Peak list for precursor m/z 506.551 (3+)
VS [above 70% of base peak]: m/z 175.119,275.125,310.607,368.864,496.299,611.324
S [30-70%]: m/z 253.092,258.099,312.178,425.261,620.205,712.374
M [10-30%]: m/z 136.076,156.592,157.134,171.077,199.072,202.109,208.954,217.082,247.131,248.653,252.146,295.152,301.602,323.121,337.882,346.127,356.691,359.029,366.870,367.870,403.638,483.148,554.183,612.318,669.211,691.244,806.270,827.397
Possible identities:
#1 HHDDDADTDALHR (firm)
Chemical formula: C60H88N22O25; Monoisotopic mass: 1516.6291 Da; Matched intensity: 75%; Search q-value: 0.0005; Species: Salpingoeca rosetta; Neutral mass: 1516.631 Da; Order taken from the database: none
Marked peaks: 156.592 = y2²⁺, 175.119 = y1, 199.072 = internal DT-H2O, 217.082 = internal DT, 247.131 = a2, 248.653 = y4²⁺, 253.092 = b4²⁺, 275.125 = b2, 295.152 = y2-NH3, 301.602 = b5-H2O²⁺, 310.607 = b5²⁺, 312.178 = y2, 346.127 = b6²⁺, 356.691 = y6²⁺, 403.638 = b7²⁺, 425.261 = y3, 483.148 = internal HDDD, 496.299 = y4, 611.324 = y5, 620.205 = b5, 691.244 = b6, 712.374 = y6, 806.270 = b7, 827.397 = y7

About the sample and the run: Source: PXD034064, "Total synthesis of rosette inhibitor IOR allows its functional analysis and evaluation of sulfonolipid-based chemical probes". Protein cleavage by trypsin.